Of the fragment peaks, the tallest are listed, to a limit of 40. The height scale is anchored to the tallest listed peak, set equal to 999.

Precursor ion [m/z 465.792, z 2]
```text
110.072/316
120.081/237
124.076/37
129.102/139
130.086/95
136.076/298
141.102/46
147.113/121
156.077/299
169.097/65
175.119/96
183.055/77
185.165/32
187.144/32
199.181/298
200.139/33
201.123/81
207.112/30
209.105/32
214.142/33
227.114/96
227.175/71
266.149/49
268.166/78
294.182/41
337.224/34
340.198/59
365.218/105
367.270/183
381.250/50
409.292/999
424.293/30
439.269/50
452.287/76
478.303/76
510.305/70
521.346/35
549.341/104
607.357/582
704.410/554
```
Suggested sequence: LLPPAVLAH (prob. 99%)
Modifications: none | Elemental formula: C45H75N11O10 | Matched intensity: 54% | Cleavages seen: 7 of 8 | Taxon: Spodoptera frugiperda | Precursor neutral mass: 929.569 Da | Peptide ends: one end was not made by the enzyme
Fragment matches: 110.072 (immonium H), 141.102 (int. PA-CO), 156.077 (y1), 169.097 (int. PA), 199.181 (a2), 209.105 (y2-H2O), 227.114 (y2), 227.175 (b2), 266.149 (int. PPA), 268.166 (int. PAV), 340.198 (y3), 365.218 (int. PPAV), 381.250 (int. PAVL), 439.269 (y4), 452.287 (int. PAVLA), 478.303 (int. PPAVL), 510.305 (y5), 549.341 (int. PPAVLA), 607.357 (y6), 704.410 (y7)

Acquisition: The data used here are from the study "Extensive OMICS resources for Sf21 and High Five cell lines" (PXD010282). Species in the dataset: Spodoptera frugiperda and Trichoplusia ni. Experimental condition: strain: Sf21; material: cells; extract: tryptic peptides, high pH reversed-phase prefractionated; method: MaxQuant Andromeda peak list, HCD FTMS. Protein digestion was performed with trypsin. Fragment m/z values are singly charged equivalents where a charge could be assigned, and as recorded otherwise.